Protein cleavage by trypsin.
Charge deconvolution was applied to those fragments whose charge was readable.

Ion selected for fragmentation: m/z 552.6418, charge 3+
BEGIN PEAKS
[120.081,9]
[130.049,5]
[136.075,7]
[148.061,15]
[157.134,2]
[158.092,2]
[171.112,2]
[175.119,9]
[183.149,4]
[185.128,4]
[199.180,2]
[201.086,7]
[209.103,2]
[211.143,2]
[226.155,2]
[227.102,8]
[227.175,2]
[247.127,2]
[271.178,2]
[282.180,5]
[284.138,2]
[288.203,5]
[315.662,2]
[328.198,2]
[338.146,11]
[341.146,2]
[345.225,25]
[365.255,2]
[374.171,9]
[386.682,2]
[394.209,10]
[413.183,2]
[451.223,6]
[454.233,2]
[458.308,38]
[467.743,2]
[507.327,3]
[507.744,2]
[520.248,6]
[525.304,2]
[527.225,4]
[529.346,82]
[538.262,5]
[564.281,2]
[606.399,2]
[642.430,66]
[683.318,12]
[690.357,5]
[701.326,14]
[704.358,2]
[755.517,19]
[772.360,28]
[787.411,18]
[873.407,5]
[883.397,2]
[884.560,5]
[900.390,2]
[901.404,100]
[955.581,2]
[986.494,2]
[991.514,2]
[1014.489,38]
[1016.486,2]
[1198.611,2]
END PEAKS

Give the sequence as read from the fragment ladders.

Precursor m/z 552.6418 at 3+ works out to 1654.904 Da neutral mass.

From the C-terminus, the y series, with water plus one proton (19.018) as its origin:
y1 175.119: +156.101 = R
y2 288.203: +113.084 = L/I
y3 345.225: +57.022 = G
y4 458.308: +113.083 = L/I
y5 529.346: +71.038 = A
y6 642.430: +113.084 = L/I
y7 755.517: +113.087 = L/I
y8 884.560: +129.043 = E
Gap from the last y ion to MH+: 771.35 = a gap (residues unknown)

b ladder (N-terminus first), start = proton (1.007):
b2 209.103: +208.096 = perhaps A + H (order unknown)
b3 338.146: +129.043 = E
b5 538.262: +200.116 = perhaps L/I + S, or T + V (order unknown)
b6 701.326: +163.064 = Y
b7 772.360: +71.034 = A
b8 901.404: +129.044 = E
b9 1014.489: +113.085 = L/I
b11 1198.611: +184.122 = perhaps A + L/I (order unknown)

Combined: [208.096]E[200.116]YAELLALGLR. These steps give only the mass of each gap. L = Leu or Ile.

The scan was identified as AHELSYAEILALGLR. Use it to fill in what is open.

AH weighs 208.096, for the gap of 208.096.
LS weighs 200.116, for the gap of 200.116.
Calculated mass 1654.904 Da; observed 1654.904 Da.

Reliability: 99%
Annotation:
m/z 175.119: y1
m/z 288.203: y2
m/z 345.225: y3
m/z 458.308: y4
m/z 529.346: y5
m/z 642.430: y6
m/z 755.517: y7
m/z 884.560: y8
m/z 209.103: b2
m/z 338.146: b3
m/z 538.262: b5
m/z 701.326: b6
m/z 772.360: b7
m/z 386.682: b7++
m/z 901.404: b8
m/z 1014.489: b9
m/z 507.744: b9++
m/z 1198.611: b11
m/z 158.092: y1-NH3
m/z 271.178: y2-NH3
m/z 328.198: y3-NH3
m/z 520.248: b5-H2O
m/z 683.318: b6-H2O
m/z 883.397: b8-H2O
m/z 873.407: a8
m/z 986.494: a9
m/z 157.134: LA-CO internal
m/z 171.112: LG internal
m/z 185.128: LA internal
m/z 199.180: IL-CO internal
m/z 201.086: AE internal
m/z 227.175: IL internal
m/z 136.075: Imm-Y